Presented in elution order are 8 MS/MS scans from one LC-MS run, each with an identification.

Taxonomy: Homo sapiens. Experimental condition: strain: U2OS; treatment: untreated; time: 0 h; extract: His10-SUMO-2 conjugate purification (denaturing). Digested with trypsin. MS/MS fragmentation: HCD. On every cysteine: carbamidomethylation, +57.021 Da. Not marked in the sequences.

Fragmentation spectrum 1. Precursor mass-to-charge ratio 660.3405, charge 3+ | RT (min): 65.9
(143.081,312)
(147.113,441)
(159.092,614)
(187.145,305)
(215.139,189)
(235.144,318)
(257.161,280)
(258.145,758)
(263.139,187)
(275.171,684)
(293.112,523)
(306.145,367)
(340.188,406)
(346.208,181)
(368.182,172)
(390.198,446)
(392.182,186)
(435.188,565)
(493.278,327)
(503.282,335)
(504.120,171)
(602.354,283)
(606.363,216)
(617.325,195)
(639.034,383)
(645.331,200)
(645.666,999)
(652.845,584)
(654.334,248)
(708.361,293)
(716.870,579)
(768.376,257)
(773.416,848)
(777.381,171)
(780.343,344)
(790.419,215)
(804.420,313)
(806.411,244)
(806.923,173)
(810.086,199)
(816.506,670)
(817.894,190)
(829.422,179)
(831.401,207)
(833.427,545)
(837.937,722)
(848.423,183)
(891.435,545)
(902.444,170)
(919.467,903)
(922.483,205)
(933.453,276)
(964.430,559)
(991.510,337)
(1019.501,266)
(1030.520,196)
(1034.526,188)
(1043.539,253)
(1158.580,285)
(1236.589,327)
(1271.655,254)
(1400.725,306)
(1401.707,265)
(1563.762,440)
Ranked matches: {"[+42.0106]-VYELQASRVSSDVIDQK": "99%"}
Mods: acetylation on the N-terminus
Taxon: Homo sapiens
Fragment matches: y16++ = 919.467 | y14++ = 773.416 | y2-NH3 = 258.145 | y15++ = 837.937 | y2 = 275.171 | y12++ = 652.845 | y13++ = 716.870 | y8 = 891.435 | y3 = 390.198 | y1 = 147.113 | y4 = 503.282 | y13-NH3++ = 708.361 | b10-NH3 = 1158.580 | y5 = 602.354 | y2-H2O = 257.161 | precursor-H2O+++ = 654.334 | y11++ = 617.325 | y15-NH3++ = 829.422

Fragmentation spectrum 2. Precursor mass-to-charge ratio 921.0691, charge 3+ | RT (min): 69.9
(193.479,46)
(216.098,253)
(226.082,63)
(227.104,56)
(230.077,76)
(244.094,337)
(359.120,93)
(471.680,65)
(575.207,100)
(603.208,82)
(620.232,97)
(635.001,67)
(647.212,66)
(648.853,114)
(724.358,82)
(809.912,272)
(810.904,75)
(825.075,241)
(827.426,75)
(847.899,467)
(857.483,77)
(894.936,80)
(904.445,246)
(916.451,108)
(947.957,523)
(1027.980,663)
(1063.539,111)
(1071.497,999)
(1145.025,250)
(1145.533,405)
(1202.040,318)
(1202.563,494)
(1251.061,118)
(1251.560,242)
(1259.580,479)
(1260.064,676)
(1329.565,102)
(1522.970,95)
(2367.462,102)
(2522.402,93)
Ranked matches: {"NEDNFSCSLCSYTFAYRTQLER": "90%"}
Mods: only the fixed ones
Taxon: Homo sapiens
Fragment matches: y17++ = 1071.497 | y16++ = 1027.980 | y15++ = 947.957 | y20++ = 1259.580 | y13++ = 847.899 | y18++ 13C = 1145.533 | b2 = 244.094 | y19++ = 1202.040 | a2 = 216.098 | y18++ = 1145.025 | y14++ = 904.445 | y20-NH3++ 13C = 1251.560 | y20-NH3++ = 1251.061 | b5 = 620.232 | b3 = 359.120 | b5-NH3 = 603.208 | y11++ = 724.358 | int DN = 230.077 | b2-H2O = 226.082

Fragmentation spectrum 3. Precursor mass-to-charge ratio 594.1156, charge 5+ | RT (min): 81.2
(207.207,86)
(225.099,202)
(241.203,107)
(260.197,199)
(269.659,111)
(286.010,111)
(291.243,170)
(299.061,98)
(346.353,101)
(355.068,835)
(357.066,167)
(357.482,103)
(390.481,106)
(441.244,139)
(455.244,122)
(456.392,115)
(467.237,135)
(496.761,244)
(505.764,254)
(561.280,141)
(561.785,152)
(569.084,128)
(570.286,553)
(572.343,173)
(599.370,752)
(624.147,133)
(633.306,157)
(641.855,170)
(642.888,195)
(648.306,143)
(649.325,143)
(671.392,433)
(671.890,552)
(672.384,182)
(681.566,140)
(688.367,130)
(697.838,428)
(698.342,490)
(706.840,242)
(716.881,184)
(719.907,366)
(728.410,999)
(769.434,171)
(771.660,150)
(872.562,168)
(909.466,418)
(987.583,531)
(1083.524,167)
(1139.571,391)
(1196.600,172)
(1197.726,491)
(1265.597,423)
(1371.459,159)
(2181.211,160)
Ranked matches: {"SHLRQMGVTEWSVNGSPIDTLREILK": "90%"}
Mods: none
Taxon: Homo sapiens
Fragment matches: y13++ = 728.410 | y10++ = 599.370 | b10++ = 570.286 | y12++ 13C = 671.890 | y8 = 987.583 | y10 = 1197.726 | b12-H2O++ 13C = 698.342 | y12++ = 671.392 | b12-H2O++ = 697.838 | b8 = 909.466 | b10 = 1139.571 | y13-NH3++ = 719.907 | b9++ = 505.764 | b9-H2O++ = 496.761 | b12++ = 706.840 | b2 = 225.099 | y2 = 260.197 | y11++ = 642.888 | y14-NH3++ = 769.434 | y7 = 872.562 | b10-H2O++ 13C = 561.785 | b10-H2O++ = 561.280 | b8++ = 455.244

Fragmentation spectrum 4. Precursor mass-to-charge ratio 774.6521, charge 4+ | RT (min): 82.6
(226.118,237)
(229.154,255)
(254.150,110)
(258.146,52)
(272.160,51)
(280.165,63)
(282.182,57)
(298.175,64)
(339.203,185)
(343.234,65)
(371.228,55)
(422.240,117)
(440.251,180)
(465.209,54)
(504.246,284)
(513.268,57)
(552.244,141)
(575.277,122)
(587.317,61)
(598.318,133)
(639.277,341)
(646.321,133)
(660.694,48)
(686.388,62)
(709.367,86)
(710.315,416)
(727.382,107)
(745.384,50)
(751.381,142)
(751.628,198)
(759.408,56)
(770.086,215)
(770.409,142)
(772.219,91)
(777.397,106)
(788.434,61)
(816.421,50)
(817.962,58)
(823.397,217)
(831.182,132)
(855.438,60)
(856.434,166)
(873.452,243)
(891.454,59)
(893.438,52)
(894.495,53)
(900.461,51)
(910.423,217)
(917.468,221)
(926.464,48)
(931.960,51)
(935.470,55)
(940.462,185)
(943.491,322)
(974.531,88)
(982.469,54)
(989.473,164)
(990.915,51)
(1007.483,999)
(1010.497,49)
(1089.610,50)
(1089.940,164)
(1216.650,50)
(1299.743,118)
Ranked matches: {"ISAVFSVSGSPLAPQLTTGFQPSLASSGM[+15.9949]NK": "90%"}
Mods: oxidation on M29
Taxon: Homo sapiens
Fragment matches: y10 = 1007.483 | y7 = 710.315 | y6 = 639.277 | y10++ = 504.246 | int PQ = 226.118 | b10-H2O = 917.468 | y8 = 823.397 | y9 = 910.423 | y18++ = 940.462 | int PQL = 339.203 | int PQLT = 440.251 | y10-H2O = 989.473 | y5 = 552.244 | int PQLTTG = 598.318 | y6-CH4SO = 575.277 | b3-H2O = 254.150 | a4 = 343.234 | int SPL = 298.175 | int SPL-H2O = 280.165 | b7-H2O = 686.388 | b6-H2O = 587.317 | int PLA = 282.182 | b4 = 371.228 | b10 = 935.470 | y4 = 465.209 | int SAV = 258.146 | b3 = 272.160 | y18-NH3++ = 931.960 | b13 = 1216.650

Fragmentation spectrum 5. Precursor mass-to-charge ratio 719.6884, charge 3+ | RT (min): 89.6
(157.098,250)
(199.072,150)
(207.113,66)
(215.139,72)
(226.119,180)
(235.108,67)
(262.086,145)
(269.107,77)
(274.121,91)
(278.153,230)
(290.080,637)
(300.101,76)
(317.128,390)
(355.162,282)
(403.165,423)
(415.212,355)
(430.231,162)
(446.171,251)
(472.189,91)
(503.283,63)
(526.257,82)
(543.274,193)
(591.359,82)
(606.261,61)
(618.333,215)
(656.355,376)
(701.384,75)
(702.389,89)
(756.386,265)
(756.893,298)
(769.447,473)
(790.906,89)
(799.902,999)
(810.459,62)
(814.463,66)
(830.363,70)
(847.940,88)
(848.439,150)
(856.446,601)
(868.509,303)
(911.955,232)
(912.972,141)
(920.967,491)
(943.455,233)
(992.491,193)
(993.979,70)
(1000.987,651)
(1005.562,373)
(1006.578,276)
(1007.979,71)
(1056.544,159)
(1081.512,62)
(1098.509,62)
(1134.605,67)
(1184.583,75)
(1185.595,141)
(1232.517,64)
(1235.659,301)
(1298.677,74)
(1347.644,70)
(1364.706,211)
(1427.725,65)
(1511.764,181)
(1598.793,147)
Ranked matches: {"[+43.0058]-ICELSFETEHVLLQHMK": "99%"}
Mods: carbamylation on the N-terminus
Taxon: Homo sapiens
Fragment matches: y13++ = 799.902 | y16++ = 1000.987 | int CE = 290.080 | y14++ = 856.446 | y15++ = 920.967 | y6 = 769.447 | int CEL = 403.165 | b2 = 317.128 | y5 = 656.355 | y8 = 1005.562 | y3 = 415.212 | y7 = 868.509 | y10 = 1235.659 | y12++ 13C = 756.893 | y12++ = 756.386 | b3 = 446.171 | b1 = 157.098 | y15-H2O++ = 911.955 | y2 = 278.153 | y10++ = 618.333 | y11 = 1364.706 | y4 = 543.274 | y12 = 1511.764 | y14-NH3++ 13C = 848.439 | y13 = 1598.793 | int CE-CO = 262.086 | y13-H2O++ = 790.906 | y14-NH3++ = 847.940 | int HM = 269.107 | int SF = 235.108 | y9 = 1134.605 | int SF-CO = 207.113 | y8++ = 503.283

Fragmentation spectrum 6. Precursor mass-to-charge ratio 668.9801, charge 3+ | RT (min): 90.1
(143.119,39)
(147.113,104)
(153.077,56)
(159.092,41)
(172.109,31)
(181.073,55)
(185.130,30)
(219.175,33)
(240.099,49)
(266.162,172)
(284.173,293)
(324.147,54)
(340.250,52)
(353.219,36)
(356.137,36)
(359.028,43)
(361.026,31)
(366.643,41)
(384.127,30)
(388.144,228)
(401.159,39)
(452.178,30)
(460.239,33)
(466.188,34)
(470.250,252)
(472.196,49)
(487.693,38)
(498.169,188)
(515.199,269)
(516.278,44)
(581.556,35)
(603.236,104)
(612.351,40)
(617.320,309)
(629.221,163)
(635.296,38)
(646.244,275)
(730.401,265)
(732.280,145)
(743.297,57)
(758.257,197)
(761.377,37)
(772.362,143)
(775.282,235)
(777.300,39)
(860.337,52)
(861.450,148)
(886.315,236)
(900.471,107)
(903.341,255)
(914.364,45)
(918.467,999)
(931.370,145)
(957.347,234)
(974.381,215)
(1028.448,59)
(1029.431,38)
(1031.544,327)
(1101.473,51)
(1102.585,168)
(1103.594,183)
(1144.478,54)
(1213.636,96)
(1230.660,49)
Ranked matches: {"[+43.0058]-HGYNMEQALGMLFWHK": "99%"}
Mods: carbamylation on the N-terminus
Taxon: Homo sapiens
Fragment matches: y7 = 918.467 | y8 = 1031.544 | y4 = 617.320 | y2 = 284.173 | b5 = 646.244 | b4 = 515.199 | y5 = 730.401 | b7 = 903.341 | y3 = 470.250 | b7-NH3 = 886.315 | b6 = 775.282 | b8-NH3 = 957.347 | b6++ = 388.144 | b8 = 974.381 | b6-NH3 = 758.257 | b4-NH3 = 498.169 | y9 13C = 1103.594 | y2-H2O = 266.162 | y9 = 1102.585 | b5-NH3 = 629.221 | y6 = 861.450 | y1 = 147.113 | y10-NH3 = 1213.636 | a1 = 153.077 | b1 = 181.073 | int WH = 324.147 | b10 = 1144.478 | y10 = 1230.660 | y8++ = 516.278 | immonium W = 159.092 | b3 = 401.159 | b8++ = 487.693 | b7++ = 452.178 | int AL = 185.130

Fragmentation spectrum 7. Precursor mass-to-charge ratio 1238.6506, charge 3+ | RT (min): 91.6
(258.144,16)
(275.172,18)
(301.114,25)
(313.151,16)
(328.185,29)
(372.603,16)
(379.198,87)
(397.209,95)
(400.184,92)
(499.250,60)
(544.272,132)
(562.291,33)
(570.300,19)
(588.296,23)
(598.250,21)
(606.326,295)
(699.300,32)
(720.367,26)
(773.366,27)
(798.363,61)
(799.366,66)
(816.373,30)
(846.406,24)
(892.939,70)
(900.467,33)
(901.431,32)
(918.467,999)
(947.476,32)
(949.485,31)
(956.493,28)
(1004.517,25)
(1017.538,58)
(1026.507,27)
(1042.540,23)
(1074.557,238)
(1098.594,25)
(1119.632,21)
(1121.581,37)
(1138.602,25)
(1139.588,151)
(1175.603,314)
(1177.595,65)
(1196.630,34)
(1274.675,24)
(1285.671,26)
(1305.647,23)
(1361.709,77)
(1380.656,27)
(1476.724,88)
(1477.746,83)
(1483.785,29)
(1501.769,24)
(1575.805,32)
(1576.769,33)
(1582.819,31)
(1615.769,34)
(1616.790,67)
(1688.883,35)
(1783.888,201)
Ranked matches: {"VDGQVSETPLLGSSLVQNSILVDSVTGVPTNPSFQK as its M+1 isotope": "90%"}
Mods: none
Taxon: Homo sapiens
Fragment matches: y8 = 918.467 | y11 = 1175.603 | y5 = 606.326 | y10 = 1074.557 | b11 = 1139.588 | b4 = 400.184 | y14 = 1476.724 | y13 = 1361.709 | b8-H2O 13C = 799.366 | b8-H2O = 798.363 | b5 = 499.250 | y9 = 1017.538 | b11-H2O = 1121.581 | y16 = 1688.883 | b12 = 1196.630 | y8-H2O = 900.467 | y8-NH3 = 901.431 | y15 = 1575.805 | b16 = 1582.819 | b8 = 816.373 | int LVD = 328.185 | b15 = 1483.785 | b10 = 1026.507 | y6 = 720.367 | int DGQ = 301.114 | y12 = 1274.675 | y11++ = 588.296 | y2 = 275.172 | y2-NH3 = 258.144 | int PTN = 313.151

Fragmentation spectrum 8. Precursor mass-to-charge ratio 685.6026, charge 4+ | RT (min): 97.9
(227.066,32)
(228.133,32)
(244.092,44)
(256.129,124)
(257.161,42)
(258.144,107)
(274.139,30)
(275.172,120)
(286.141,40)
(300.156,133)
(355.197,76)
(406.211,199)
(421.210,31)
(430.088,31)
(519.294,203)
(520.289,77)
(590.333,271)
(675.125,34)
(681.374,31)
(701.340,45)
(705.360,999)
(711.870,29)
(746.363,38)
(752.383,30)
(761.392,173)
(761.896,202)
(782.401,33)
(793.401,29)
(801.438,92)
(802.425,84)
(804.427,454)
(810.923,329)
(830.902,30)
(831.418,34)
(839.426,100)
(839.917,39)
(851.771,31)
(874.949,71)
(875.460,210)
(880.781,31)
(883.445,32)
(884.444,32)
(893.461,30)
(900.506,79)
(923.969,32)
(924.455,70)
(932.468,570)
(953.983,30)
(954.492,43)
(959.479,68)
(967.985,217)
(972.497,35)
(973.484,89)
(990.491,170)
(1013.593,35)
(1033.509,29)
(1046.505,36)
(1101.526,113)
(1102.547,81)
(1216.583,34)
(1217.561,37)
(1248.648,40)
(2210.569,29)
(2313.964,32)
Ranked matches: {"VSSVFKDEATVRMAVQDAVDALMQK as its M+1 isotope": "90%"}
Mods: none
Taxon: Homo sapiens
Fragment matches: y6 = 705.360 | b17++ = 932.468 | y7 = 804.427 | b15++ = 810.923 | y5 = 590.333 | b18++ = 967.985 | y8 = 875.460 | y4 = 519.294 | b14++ 13C = 761.896 | y3 = 406.211 | b14++ = 761.392 | y9 = 990.491 | int DAL = 300.156 | b3-H2O = 256.129 | y2 = 275.172 | y10-NH3 = 1101.526 | y2-NH3 = 258.144 | b4-H2O = 355.197 | b16++ = 874.949 | b18-NH3++ = 959.479 | y13-H2O++ = 701.340 | int QD = 244.092 | y2-H2O = 257.161 | int DAV = 286.141 | b7-NH3 = 746.363 | b10-H2O = 1046.505 | int VQ = 228.133 | y17++ = 923.969 | int SSVF = 421.210 | b3 = 274.139 | b14-H2O++ = 752.383